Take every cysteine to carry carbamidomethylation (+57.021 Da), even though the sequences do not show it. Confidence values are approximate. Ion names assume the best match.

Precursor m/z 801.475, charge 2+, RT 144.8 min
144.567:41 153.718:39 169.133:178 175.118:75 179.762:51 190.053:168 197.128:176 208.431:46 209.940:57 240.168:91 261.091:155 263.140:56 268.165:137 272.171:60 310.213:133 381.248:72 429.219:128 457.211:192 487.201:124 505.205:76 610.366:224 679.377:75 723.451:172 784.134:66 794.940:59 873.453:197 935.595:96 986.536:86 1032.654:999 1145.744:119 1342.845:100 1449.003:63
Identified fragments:
169.13,int PV-CO
175.12,y1
190.05,b1
197.13,int PV
261.09,b2
268.17,int APV
272.17,y2
310.21,int PVL
381.25,int APVL
429.22,a4
457.21,b4
610.37,y5
723.45,y6
935.60,y8
1032.65,y9
1145.74,y10
Sequence: [Acetyl]-M[Oxidation]APVLPLVLPLQPR (very strong, 99%)
Elemental formula: C75H128N18O18S
Theoretical neutral mass: 1600.9375 Da
Protein match: Rod outer segment membrane protein 1 (ROM1, Q03395)
Location: 1-14
Protein's organism: Homo sapiens
Precursor neutral mass: 1600.935 Da
Order taken from the database: P3-V4, L7-V8, P10-Q12

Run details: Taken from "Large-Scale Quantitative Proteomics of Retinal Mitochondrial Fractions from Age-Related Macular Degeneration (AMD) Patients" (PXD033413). Sample species: Homo sapiens. Sample details: material: retinal pigment epithelium, organelle-enriched fraction; clinical group: early AMD (Minnesota Grading System stage 2). The proteins had been digested by trypsin. Which instrument? Orbitrap Fusion Lumos.